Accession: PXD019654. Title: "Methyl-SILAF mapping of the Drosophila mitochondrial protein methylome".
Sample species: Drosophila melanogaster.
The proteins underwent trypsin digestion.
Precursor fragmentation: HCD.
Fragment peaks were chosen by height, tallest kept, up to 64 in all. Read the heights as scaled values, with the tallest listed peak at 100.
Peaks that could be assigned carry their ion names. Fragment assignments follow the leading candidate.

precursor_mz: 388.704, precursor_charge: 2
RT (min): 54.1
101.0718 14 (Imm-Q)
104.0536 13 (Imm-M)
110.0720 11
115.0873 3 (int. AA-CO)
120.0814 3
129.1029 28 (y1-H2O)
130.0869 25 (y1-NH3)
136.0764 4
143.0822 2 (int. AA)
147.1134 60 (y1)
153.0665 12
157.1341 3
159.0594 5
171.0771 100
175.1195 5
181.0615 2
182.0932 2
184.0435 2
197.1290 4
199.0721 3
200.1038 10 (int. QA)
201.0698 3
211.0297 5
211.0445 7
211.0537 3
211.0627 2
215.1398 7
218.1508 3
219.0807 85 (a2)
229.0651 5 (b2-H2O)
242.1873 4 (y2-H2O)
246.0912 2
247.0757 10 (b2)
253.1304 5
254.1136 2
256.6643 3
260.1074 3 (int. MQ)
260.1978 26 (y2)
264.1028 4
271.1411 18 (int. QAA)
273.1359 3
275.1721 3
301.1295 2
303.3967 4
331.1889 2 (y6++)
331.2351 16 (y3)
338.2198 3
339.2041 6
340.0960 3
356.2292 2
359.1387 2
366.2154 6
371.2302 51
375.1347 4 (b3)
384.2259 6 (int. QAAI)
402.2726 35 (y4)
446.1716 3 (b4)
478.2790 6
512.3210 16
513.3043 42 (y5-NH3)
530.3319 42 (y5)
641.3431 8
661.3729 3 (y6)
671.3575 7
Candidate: DMQAAIK, 99%
Explained intensity: 59%
Bond coverage: 6 of 6
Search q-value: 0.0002
Protein's organism: Drosophila melanogaster